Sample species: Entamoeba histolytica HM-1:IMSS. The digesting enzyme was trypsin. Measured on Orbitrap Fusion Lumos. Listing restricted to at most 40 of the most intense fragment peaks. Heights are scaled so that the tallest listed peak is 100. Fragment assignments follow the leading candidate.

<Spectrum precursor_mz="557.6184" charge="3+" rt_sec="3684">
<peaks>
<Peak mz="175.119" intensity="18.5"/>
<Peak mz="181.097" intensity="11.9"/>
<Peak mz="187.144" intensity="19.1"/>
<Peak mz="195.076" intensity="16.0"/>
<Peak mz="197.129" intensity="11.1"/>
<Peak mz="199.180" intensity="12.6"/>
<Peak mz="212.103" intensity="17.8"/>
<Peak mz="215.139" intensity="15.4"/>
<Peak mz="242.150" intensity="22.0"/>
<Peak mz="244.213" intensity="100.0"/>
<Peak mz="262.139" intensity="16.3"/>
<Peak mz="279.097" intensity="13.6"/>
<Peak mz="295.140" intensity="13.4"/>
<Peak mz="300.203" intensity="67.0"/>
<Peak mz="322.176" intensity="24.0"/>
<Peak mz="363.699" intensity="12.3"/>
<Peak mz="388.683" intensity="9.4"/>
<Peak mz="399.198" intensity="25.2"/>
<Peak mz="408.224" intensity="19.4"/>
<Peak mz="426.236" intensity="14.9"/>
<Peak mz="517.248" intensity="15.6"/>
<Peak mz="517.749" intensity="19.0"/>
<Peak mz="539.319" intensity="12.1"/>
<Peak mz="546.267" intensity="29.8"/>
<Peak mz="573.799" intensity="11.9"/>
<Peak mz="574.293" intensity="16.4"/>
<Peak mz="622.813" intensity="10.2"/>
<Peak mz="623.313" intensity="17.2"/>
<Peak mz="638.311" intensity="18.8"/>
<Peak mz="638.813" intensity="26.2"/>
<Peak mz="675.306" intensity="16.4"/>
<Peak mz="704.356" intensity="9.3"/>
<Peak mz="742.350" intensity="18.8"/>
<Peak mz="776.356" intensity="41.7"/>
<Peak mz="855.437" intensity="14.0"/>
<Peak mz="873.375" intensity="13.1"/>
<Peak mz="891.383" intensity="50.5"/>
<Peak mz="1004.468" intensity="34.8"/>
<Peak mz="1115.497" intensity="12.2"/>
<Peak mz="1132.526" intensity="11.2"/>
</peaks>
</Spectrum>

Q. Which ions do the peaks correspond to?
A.
ion	m/z
y2 +DK	262.139
y3 +H	399.198
y4 +F	546.267
y5 +E	675.306
y6 +T	776.356
y6++	388.683
y7 +D	891.383
y8 +L	1004.468
y9 +Q	1132.526
y10++ +I	623.313
b2 +NP	212.103
b4 +TI	426.236
b5 +I	539.319
y7-H2O	873.375
y9-NH3	1115.497
b2-NH3	195.076
b3-H2O	295.140
b4-H2O	408.224
internal TI-CO	187.144
internal TI-H2O	197.129
internal TI	215.139
internal IQ	242.150

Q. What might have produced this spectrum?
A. NPTIIQLDTEFHDK, 99%

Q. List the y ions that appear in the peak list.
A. y2, y3, y4, y5, y6, y7, y8, y9 and y10.

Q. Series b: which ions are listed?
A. b2, b4 and b5.